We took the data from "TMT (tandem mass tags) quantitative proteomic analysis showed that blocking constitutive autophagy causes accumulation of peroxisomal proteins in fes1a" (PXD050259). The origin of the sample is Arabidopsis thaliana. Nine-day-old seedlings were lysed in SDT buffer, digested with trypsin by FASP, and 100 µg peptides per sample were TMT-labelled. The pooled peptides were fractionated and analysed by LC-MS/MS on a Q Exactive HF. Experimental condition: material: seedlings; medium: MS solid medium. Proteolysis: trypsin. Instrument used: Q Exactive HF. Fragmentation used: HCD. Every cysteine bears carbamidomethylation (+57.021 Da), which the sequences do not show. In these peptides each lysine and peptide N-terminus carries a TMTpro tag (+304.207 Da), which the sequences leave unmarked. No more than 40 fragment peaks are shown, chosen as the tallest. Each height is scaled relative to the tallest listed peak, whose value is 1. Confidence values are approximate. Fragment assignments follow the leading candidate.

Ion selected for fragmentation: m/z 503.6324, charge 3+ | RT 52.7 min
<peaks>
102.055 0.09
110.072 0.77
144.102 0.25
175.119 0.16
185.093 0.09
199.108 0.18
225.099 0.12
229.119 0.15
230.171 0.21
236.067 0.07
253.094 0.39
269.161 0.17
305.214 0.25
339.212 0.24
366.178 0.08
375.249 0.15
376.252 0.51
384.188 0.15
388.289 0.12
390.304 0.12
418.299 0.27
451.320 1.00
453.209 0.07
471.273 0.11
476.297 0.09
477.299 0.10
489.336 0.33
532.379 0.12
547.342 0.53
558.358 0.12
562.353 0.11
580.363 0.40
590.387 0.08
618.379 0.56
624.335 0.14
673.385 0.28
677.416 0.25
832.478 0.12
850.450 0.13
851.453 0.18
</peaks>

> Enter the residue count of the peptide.
Residues: 8.

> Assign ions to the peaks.
451.32: y1 +K, 580.36: y2 +E, 677.42: y3 +P, 339.21: y3 2+, 418.30: b1 +I, 547.34: b2 +E, 618.38: b3 +A, 832.48: b5 +VD, 562.35: y2-H2O, 390.30: a1, 590.39: a3, 102.06: Imm-E, 305.21: intact tag

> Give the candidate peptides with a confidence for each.
IEAVDPEK (99%)

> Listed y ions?
y1, y2 and y3.

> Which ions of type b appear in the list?
b1, b2, b3 and b5.

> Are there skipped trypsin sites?
It has none.